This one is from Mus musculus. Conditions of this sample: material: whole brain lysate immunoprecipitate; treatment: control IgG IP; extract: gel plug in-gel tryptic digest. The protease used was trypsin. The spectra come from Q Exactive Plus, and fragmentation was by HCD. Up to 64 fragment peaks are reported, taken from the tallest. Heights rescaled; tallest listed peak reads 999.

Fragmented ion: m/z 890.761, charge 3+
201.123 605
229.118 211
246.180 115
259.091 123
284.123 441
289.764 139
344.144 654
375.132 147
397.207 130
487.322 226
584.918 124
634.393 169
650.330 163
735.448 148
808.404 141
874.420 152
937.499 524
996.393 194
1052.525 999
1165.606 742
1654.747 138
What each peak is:
y_2 +VK: 246.180
y_5 +GAL: 487.322
y_6 +F: 634.393
y_7 +T: 735.448
y_9 +SD: 937.499
y_10 +D: 1052.525
y_11 +L: 1165.606
b_2 +DL: 229.118
b_3 +D: 344.144
b_8: 996.393
a_2: 201.123
internal PEG: 284.123
internal MQD: 375.132
internal PEGL: 397.207
Possible peptides:
1) DLDFMQDMPEGLLLDSDTFGALVK [fairly confident]
Bond coverage: 10 of 23; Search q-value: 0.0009; Neutral mass: 2669.261 Da